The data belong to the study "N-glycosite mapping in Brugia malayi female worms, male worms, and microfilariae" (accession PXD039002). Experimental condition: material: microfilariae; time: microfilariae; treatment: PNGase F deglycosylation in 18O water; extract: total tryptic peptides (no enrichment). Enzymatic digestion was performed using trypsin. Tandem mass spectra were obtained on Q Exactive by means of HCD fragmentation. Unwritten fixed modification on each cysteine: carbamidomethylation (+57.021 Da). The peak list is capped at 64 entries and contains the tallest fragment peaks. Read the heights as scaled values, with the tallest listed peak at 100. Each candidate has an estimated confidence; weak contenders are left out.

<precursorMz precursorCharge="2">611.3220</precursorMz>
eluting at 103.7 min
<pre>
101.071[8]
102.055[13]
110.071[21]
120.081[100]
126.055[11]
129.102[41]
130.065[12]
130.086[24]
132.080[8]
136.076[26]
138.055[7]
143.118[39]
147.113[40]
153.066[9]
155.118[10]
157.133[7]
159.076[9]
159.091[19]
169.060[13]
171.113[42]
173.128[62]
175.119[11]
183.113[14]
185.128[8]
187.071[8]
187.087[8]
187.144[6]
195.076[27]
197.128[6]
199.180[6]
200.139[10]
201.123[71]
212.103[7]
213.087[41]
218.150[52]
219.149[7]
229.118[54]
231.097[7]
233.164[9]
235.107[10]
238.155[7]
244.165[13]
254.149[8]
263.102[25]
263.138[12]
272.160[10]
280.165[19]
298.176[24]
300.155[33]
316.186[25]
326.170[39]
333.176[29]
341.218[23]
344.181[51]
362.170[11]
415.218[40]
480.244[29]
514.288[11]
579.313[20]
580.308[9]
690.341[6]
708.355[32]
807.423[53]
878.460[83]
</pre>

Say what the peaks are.
immonium E 102.06
immonium F 120.08
y1-H2O 129.10
y1-NH3 130.09
internal-AV-CO 143.12
y1 147.11
internal-IA-CO 157.13
internal-DA-CO 159.08
internal-AV 171.11
internal-IA 185.13
internal-DA 187.07
y2-H2O 200.14
y2-NH3 201.12
b2-H2O 213.09
y2 218.15
internal-VE 229.12
b2 231.10
internal-FD-CO 235.11
internal-SIA-H2O 254.15
internal-FD 263.10
internal-SIA 272.16
internal-AVE 300.16
a3 316.19
b3-H2O 326.17
y3 333.18
b3 344.18
internal-VFD 362.17
b4 415.22
y4 480.24
b5 514.29
y5 579.31
y6-H2O 690.34
y6 708.36
y7 807.42
y8 878.46

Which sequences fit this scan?
(ac)-TSIAVEVFDAK, very strong, 99%

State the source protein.
very-long-chain enoyl-CoA reductase (Bma-art-1, A0A0K0J501), residues 2 to 12.

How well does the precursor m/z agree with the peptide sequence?
Calc. m/z 611.3217, error +0.5 ppm.

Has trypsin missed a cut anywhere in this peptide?
Zero.

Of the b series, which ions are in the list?
b2, b3, b4 and b5.